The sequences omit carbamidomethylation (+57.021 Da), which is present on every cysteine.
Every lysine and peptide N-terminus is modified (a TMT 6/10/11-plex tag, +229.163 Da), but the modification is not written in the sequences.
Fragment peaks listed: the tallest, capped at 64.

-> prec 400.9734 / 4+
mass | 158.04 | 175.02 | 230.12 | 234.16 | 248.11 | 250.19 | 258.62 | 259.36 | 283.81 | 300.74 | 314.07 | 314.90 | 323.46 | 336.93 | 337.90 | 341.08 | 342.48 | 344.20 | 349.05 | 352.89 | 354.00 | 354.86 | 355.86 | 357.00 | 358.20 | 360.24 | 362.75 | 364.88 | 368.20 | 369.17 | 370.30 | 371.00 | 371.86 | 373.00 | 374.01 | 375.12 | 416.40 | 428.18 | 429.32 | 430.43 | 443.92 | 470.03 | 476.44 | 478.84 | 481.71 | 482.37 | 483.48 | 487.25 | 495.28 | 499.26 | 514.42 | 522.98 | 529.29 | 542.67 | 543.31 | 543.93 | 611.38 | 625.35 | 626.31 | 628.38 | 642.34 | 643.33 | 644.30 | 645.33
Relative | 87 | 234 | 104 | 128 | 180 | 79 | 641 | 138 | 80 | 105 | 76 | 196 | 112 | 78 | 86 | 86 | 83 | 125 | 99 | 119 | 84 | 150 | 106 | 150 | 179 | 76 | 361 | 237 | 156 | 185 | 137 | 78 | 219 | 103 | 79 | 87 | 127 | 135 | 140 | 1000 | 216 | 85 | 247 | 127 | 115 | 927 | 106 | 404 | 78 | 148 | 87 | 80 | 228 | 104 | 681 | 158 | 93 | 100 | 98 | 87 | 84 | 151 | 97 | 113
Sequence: RLESSGPEANRR
Est. probability: 99%
Not ruled out: n/a
Theoretical neutral mass: 1599.8644 Da
Share of listed intensity explained: 45%
Bonds covered: 7 of 11
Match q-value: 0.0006
Taxon: Pelagomonas calceolata
Neutral mass: 1599.864 Da
Residues the ladder does not order: R1-L2, S5-G6, A9-R11
Marked peaks: 175.02 -> y1, 250.19 -> b2++, 258.62 -> y4++, 358.20 -> a1 or b4++, 371.86 -> y6++, 430.43 -> b6++, 443.92 -> y8++, 482.37 -> b2-NH3, 483.48 -> b2-NH3 M+1, 487.25 -> y9++, 499.26 -> b2 or y4-NH3, 543.31 -> b8++, 628.38 -> b3, 645.33 -> y5

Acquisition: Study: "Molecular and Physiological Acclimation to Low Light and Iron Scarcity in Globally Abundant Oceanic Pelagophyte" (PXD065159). The sample was sourced from Pelagomonas calceolata. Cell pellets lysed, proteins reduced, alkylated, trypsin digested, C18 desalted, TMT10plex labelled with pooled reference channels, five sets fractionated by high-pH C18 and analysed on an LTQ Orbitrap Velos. The sample: strain: CCMP1756; material: cells; medium: Aquil synthetic seawater; mixed conditions: iron replete, deplete and resupply at high and low light, day and night, plus pooled reference; fraction: 4. The enzyme used for digestion was trypsin. Precursors were fragmented using CID; instrument: LTQ Orbitrap Velos. The fragment scans are low resolution (about ±0.5 m/z).